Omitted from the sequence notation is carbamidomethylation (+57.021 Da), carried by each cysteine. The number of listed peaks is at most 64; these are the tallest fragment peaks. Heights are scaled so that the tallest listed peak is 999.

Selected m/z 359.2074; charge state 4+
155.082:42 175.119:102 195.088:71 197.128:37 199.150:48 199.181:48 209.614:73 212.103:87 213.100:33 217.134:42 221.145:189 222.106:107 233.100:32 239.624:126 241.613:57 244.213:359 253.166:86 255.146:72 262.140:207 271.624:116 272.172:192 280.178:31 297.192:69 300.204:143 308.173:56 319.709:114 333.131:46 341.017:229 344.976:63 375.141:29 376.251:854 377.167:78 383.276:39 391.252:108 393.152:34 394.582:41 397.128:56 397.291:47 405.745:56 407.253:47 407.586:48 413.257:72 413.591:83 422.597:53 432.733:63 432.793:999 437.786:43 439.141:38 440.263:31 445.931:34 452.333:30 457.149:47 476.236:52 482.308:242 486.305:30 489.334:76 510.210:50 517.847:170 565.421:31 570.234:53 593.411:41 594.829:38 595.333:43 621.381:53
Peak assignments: 175.119 [y1] | 195.088 [int HG] | 255.146 [y2-NH3] | 272.172 [y2] | 308.173 [int HGI] | 319.709 [y5++] | 376.251 [y6++] | 383.276 [int LLR] | 391.252 [y10+++] | 393.152 [b4-CH4SO] | 432.793 [y7++] | 439.141 [b4-H2O] | 440.263 [y11+++] | 457.149 [b4] | 482.308 [y4] | 489.334 [y8++] | 517.847 [y9++] | 570.234 [b5] | 621.381 [y5-NH3]
Likeliest peptide: DM[Oxidation]HGILLRPIPR
Assignment confidence: very strong
Calculated monoisotopic mass: 1432.7973 Da; Error: +2.2 ppm; Intensity explained: 50%; Residues whose order the peaks leave open: P9-I10

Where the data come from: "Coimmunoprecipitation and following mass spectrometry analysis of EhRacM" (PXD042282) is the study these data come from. The sample derives from Entamoeba histolytica HM-1:IMSS. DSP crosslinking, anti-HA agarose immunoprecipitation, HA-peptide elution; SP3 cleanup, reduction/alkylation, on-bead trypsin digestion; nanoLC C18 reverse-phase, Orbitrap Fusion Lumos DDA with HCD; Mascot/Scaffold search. Sample conditions: strain: HM-1:IMSS; material: trophozoites; genotype: HA-EhRacM overexpression; treatment: DSP crosslinking; medium: BIS medium; extract: anti-HA co-immunoprecipitation eluate. Protease for the digest: trypsin. Spectra from Orbitrap Fusion Lumos.